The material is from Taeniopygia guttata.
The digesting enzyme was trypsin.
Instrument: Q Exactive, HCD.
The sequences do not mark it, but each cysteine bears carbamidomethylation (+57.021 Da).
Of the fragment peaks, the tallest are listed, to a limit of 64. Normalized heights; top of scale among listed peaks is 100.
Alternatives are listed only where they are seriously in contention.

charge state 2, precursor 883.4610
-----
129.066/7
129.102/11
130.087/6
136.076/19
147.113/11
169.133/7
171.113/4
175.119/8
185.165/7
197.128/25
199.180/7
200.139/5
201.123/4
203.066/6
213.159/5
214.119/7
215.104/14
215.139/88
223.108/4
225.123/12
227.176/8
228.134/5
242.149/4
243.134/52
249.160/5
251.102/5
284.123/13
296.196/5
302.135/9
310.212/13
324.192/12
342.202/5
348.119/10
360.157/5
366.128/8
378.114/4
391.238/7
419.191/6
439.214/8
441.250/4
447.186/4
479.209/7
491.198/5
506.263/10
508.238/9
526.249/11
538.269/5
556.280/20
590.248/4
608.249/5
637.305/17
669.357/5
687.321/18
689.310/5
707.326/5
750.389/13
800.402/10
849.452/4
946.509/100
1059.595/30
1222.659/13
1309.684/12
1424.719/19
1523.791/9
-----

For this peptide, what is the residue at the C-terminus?
Lysine, written K.

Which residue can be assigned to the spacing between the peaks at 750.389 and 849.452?
Spacing 99.063 -> valine (V), residue mass 99.068.

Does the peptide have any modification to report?
No, nothing to report.

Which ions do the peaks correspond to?
- 147.113: y1 +K
- 391.238: y3 +MI
- 506.263: y4 +D
- 637.305: y5 +M
- 750.389: y6 +I
- 849.452: y7 +V
- 946.509: y8 +P
- 1059.595: y9 +L
- 1222.659: y10 +Y
- 1309.684: y11 +S
- 1424.719: y12 +D
- 1523.791: y13 +V
- 243.134: b2 +EI
- 342.202: b3 +V
- 707.326: b6 +DSY
- 129.102: y1-18
- 130.087: y1-17
- 225.123: b2-18
- 324.192: b3-18
- 439.214: b4-18
- 526.249: b5-18
- 689.310: b6-18
- 215.139: a2
- 169.133: int. PV-28
- 185.165: int. IV-28
- 197.128: int. PV
- 203.066: int. DS
- 213.159: int. IV
- 215.104: int. VD
- 223.108: int. SY-28
- 251.102: int. SY
- 284.123: int. VDS-18
- 302.135: int. VDS
- 310.212: int. LPV
- 348.119: int. DSY-18
- 360.157: int. IMD
- 366.128: int. DSY
- 378.114: int. MDM
- 441.250: int. PVIM
- 491.198: int. IMDM
- 556.280: int. PVIMD
- 687.321: int. PVIMDM
- 136.076: imm Y

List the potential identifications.
EIVDSYLPVIMDMIK (0.99)

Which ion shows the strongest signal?
The ion observed at m/z 946.509 is y8. It represents the last 8 residues (PVIMDMIK), charge 1+.

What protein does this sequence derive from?
Prosaposin (PSAP, A0A674HLL1), residues 114 to 128.

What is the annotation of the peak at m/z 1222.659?
At m/z 1222.659 the ion is y10, which denotes the last 10 residues (YLPVIMDMIK), charge 1+.

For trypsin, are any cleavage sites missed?
None present.